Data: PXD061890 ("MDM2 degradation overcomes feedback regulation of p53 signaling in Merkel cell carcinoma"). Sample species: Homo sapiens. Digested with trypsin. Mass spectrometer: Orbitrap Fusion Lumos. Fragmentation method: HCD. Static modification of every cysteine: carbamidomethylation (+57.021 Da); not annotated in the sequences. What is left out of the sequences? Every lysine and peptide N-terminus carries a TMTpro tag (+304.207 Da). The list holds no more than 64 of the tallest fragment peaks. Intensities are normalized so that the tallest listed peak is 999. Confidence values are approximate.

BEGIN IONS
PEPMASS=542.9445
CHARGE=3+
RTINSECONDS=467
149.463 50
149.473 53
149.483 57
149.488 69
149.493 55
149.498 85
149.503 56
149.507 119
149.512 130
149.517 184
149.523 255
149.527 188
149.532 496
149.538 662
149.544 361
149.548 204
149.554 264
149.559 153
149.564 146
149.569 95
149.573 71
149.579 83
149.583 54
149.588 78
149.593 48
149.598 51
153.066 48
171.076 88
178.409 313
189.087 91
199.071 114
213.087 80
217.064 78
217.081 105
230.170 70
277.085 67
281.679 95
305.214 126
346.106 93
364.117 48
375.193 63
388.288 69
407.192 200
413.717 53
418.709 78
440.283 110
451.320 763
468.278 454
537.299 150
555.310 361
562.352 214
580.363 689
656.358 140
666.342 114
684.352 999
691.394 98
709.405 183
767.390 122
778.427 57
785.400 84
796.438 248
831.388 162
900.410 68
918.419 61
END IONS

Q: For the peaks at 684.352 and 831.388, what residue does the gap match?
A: The distance between the peaks is 147.036, which fits the residue mass of methionine (M) with oxidation, 147.035.

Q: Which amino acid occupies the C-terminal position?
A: Lysine, i.e. K.

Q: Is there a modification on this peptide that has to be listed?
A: Yes, the peptide is modified: oxidation on M4.

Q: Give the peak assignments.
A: 189.087 (internal SE-CO), 199.071 (internal SE-H2O), 217.081 (internal SE), 277.085 (internal EM(ox)), 281.679 (y2-H2O 2+), 305.214 (tag ion), 346.106 (internal SEM(ox)-H2O), 364.117 (internal SEM(ox)), 440.283 (a1), 451.320 (y1), 468.278 (b1), 537.299 (b2-H2O), 555.310 (b2), 562.352 (y2-H2O), 580.363 (y2), 656.358 (a3), 666.342 (b3-H2O), 684.352 (b3), 691.394 (y3-H2O), 709.405 (y3), 767.390 (b4-CH4SO), 778.427 (y4-H2O), 796.438 (y4), 831.388 (b4), 900.410 (b5-H2O), 918.419 (b5)

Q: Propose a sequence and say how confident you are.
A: YSEM(ox)SEEK (confidence 99%)

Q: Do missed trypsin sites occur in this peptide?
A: There are none.

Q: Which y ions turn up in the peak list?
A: y1, y2, y3 and y4.